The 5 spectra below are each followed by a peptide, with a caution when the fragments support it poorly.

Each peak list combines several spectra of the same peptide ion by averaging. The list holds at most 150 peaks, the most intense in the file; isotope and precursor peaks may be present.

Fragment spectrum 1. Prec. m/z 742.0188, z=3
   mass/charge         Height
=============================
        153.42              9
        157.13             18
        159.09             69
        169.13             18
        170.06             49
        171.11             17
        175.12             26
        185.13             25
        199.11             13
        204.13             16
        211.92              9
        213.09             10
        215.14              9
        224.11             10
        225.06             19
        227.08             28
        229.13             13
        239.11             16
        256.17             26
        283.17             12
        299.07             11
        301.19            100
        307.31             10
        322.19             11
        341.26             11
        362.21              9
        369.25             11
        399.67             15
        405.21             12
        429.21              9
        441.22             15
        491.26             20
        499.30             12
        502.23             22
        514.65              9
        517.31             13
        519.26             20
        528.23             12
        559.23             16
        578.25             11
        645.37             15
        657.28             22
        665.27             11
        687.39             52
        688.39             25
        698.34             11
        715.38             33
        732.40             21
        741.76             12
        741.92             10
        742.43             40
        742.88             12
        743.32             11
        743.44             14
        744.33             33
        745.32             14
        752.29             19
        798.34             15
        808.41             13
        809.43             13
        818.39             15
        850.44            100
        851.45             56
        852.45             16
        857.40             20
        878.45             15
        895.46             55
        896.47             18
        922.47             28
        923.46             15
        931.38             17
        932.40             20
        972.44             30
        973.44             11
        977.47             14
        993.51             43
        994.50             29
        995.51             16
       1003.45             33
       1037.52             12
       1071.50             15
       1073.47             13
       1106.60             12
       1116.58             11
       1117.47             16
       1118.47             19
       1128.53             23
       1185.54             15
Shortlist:
  THTGN[+0.9840]YEQWIANYQQTLR (prob. 95%)
Calculated monoisotopic mass: 2223.0345 Da
Protein's organism: Escherichia coli
Order not fixed by the main ion series: T1-H2, T3-W9, N12-Y13, Q15-L17
Interpreted peaks:
immonium W 159.09
y1 175.12
b2 239.11
y4-H2O 499.30
y4 517.31
y5 645.37
y7 922.47
y8 993.51
y8 isotope 994.50
y8 2nd isotope 995.51
y9 1106.60
b9 1118.47

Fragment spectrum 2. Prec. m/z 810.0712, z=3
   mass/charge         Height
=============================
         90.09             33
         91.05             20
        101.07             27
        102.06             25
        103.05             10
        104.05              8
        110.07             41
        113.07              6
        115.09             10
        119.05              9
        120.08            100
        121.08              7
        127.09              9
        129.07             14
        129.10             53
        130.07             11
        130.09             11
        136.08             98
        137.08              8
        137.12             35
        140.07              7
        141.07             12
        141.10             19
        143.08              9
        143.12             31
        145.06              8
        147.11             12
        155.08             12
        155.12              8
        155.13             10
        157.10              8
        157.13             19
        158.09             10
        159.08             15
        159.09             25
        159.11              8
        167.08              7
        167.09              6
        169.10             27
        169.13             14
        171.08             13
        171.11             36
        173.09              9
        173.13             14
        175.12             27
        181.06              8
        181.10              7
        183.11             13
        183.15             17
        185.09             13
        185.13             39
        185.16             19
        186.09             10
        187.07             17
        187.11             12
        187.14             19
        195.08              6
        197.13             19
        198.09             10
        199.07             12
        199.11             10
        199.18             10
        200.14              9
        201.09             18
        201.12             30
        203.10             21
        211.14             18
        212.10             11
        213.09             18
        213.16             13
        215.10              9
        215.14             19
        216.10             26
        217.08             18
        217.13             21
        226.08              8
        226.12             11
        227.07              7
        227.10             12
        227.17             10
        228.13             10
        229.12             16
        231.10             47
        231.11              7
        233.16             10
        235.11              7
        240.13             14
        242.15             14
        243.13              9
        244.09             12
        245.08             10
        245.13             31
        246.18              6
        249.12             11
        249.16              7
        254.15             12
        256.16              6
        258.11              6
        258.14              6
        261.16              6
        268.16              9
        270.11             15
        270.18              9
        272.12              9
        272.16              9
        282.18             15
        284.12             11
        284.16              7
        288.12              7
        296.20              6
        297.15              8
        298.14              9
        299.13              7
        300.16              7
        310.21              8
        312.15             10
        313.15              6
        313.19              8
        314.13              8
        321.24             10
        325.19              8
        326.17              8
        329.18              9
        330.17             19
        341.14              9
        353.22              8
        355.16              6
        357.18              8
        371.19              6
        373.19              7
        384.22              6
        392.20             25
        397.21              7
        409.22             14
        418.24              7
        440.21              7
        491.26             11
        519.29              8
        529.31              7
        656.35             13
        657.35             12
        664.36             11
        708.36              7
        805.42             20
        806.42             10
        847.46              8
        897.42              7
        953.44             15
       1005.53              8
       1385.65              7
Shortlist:
  TEVLLPDGASEHDYSLRPSDVK (prob. 60%)
Interpreted peaks:
immonium E 102.06
immonium H 110.07
y1-H2O 129.10
y1-NH3 130.09
immonium Y 136.08
immonium Y isotope 137.08
y1 147.11
a2 203.10
b2-H2O 213.09
b2 231.10
y2 246.18
b3-H2O 312.15
b3 330.17

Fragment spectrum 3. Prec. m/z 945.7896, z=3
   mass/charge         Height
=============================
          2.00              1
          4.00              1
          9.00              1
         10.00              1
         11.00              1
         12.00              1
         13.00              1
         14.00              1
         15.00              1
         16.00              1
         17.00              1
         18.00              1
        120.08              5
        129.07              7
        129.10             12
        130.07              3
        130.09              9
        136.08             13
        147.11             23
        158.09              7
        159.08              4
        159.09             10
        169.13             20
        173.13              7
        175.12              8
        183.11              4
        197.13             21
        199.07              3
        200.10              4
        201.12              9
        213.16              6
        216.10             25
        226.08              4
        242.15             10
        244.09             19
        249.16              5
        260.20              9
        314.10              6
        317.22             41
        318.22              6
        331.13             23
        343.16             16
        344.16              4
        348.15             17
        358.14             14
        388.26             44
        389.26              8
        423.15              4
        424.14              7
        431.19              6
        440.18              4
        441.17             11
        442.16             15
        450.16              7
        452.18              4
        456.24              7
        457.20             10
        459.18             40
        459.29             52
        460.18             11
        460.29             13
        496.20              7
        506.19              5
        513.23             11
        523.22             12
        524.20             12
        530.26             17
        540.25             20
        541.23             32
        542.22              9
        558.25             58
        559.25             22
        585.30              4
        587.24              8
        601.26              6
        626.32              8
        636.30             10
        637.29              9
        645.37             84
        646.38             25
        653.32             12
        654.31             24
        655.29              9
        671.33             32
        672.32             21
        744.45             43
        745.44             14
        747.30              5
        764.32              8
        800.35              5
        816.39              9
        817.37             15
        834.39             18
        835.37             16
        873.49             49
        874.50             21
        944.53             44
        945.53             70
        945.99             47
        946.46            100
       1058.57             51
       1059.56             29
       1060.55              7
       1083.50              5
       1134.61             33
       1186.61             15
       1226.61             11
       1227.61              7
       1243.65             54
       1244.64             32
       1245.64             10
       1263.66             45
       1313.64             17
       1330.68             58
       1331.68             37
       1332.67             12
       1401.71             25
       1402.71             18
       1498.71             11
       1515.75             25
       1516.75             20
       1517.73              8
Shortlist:
  TNDQVIYGNN[+0.9840]SLNASGQNAEVWAAGLK (prob. 50%)
  TNDQVIYGN[+0.9840]NSLNASGQNAEVWAAGLK (prob. 45%)
The doubt is over which residue is modified.
Interpreted peaks (top candidate):
internal AG 129.07
y1-H2O 129.10
y1-NH3 130.09
immonium Y 136.08
y1 147.11
internal AS 159.08
immonium W 159.09
internal SL-CO 173.13
internal SL-H2O 183.11
b2-NH3 199.07
internal AAG 200.10
internal SL 201.12
internal VI 213.16
b2 216.10
internal AGL 242.15
internal DQ 244.09
y2 260.20
b3-NH3 314.10
y3 317.22
y3 isotope 318.22
b3 331.13
internal DQV 343.16
internal ASGQ 344.16
internal NDQ 358.14
y4 388.26
y4 isotope 389.26
a4 431.19
b4-H2O 441.17
b4-NH3 442.16
internal YGNN[+0.9840] 450.16
internal DQVI 456.24
internal NDQV 457.20
b4 459.18
y5 459.29
b4 isotope 460.18
y5 isotope 460.29
a5 530.26
b5-H2O 540.25
b5-NH3 541.23
b5-NH3 isotope 542.22
b5 558.25
b5 isotope 559.25
y11-NH3++ 585.30
y6 645.37
y6 isotope 646.38
b6-H2O 653.32
b6-NH3 654.31
b6 671.33
y7 744.45
y7 isotope 745.44
b7-H2O 816.39
b7-NH3 817.37
b7 834.39
y8 873.49
y8 isotope 874.50
y10 1058.57
y10 isotope 1059.56
y10 2nd isotope 1060.55
y11 1186.61
y12-NH3 1226.61
y12-NH3 isotope 1227.61
y12 1243.65
y12 isotope 1244.64
y12 2nd isotope 1245.64
y13-NH3 1313.64
y13 1330.68
y13 isotope 1331.68
y13 2nd isotope 1332.67
y14 1401.71
y14 isotope 1402.71
y15-NH3 1498.71
y15 1515.75
y15 isotope 1516.75

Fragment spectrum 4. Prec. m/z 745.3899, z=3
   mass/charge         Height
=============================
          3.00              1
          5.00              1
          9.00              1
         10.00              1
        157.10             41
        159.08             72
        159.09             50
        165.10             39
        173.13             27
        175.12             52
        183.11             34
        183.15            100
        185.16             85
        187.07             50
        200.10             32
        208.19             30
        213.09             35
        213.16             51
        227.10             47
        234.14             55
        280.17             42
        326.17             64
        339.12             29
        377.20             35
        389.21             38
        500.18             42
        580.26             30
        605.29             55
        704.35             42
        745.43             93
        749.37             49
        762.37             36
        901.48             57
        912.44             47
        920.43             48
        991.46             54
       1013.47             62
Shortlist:
  TVIN[+0.9840]QVTYLPIASEVTDVN[+0.9840]R (prob. 90%)
Calculated monoisotopic mass: 2233.1478 Da
Protein's organism: Escherichia coli
Order not fixed by the main ion series: T1-I11, S13-E14, T16-D17, V18-N19
Interpreted peaks:
a2 173.13
y1 175.12
b2-H2O 183.11
y3 389.21
y5 605.29
y6 704.35
y8 920.43
y9 991.46

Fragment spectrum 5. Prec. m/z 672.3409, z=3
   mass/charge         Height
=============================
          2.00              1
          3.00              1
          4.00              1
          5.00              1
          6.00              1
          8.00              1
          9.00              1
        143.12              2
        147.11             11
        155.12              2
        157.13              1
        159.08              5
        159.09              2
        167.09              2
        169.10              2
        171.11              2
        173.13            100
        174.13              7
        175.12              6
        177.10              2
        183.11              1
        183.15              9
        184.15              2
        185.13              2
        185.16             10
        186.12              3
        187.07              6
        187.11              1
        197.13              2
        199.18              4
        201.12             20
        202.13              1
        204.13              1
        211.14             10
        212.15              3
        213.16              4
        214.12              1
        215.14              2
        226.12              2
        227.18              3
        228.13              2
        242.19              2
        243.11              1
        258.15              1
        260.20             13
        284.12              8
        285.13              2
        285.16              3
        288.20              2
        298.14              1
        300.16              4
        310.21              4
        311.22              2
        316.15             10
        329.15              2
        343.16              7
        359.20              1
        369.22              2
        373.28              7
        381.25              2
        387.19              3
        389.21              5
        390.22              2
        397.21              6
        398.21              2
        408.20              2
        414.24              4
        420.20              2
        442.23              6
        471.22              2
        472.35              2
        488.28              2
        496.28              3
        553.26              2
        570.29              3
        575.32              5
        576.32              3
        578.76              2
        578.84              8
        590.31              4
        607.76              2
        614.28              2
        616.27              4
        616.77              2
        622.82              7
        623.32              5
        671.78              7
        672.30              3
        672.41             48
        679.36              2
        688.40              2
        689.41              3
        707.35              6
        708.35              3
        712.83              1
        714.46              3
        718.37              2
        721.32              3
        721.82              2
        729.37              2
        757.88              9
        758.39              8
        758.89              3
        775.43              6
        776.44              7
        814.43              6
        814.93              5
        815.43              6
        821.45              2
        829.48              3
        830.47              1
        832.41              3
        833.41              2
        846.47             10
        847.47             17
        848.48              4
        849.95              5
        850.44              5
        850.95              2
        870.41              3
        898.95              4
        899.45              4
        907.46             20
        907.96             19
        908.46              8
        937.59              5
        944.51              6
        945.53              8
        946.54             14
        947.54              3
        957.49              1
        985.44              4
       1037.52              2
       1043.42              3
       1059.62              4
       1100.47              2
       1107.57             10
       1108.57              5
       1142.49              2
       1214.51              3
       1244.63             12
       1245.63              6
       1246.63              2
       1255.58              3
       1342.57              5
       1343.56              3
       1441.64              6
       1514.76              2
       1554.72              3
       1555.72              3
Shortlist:
  TVDALGN[+0.9840]VHYDDNQVILK (prob. 99%)
Calculated monoisotopic mass: 2014.0007 Da
Protein's organism: Escherichia coli
Order not fixed by the main ion series: L5-V8, N13-Q14
Interpreted peaks:
y1 147.11
a2 173.13
a2 isotope 174.13
b2-H2O 183.11
b2 201.12
b2 isotope 202.13
y2-H2O 242.19
y2 260.20
b3-H2O 298.14
internal DAL 300.16
b3 316.15
a4 359.20
y3 373.28
b4 387.19
y4 472.35
y10++ 622.82
y10++ isotope 623.32
y6 714.46
y7 829.48
y7 isotope 830.47
y16-H2O++ 898.95
y16-H2O++ isotope 899.45
y8 944.51
y17++ 957.49
y9 1107.57
y9 isotope 1108.57
y10 1244.63
y10 isotope 1245.63
y10 2nd isotope 1246.63

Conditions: Sample origin: Escherichia coli. Fragmentation by HCD.